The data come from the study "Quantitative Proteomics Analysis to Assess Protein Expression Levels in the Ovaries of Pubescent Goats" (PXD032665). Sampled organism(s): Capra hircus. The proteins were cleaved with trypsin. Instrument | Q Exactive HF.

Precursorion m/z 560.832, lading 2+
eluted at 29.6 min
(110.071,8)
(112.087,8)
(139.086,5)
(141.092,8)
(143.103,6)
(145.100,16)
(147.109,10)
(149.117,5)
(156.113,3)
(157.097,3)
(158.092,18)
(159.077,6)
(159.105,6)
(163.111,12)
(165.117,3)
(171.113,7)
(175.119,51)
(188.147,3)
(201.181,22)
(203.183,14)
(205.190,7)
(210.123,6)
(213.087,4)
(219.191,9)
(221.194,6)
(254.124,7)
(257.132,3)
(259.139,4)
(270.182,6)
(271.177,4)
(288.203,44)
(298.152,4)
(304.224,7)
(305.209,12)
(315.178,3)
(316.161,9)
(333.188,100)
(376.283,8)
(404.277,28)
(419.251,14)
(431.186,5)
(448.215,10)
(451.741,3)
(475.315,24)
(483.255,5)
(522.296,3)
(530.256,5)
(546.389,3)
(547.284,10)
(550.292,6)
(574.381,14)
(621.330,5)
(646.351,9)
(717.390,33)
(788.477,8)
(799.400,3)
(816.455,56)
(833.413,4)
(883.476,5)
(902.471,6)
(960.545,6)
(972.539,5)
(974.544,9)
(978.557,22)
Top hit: [+304.2054]-VAVVDGTR
Certainty: near certain
Other contenders: none
PTMs: an iTRAQ 8-plex tag on the N-terminus
Theoretical neutral mass: 1119.6555 Da
Bonds covered: 6 of 7
Residues the ladder does not order: G6-T7
Peaks accounted for: 175.12 -> y1; 333.19 -> y3; 448.22 -> y4; 547.28 -> y5; 646.35 -> y6; 717.39 -> y7; 404.28 -> b1; 475.32 -> b2; 574.38 -> b3; 788.48 -> b5; 158.09 -> y1-NH3; 259.14 -> y2-NH3; 315.18 -> y3-H2O; 316.16 -> y3-NH3; 431.19 -> y4-NH3; 530.26 -> y5-NH3; 376.28 -> a1; 546.39 -> a3; 159.08 -> int. GT; 171.11 -> int. AV; 270.18 -> int. AVV; 112.09 -> immonium R-NH3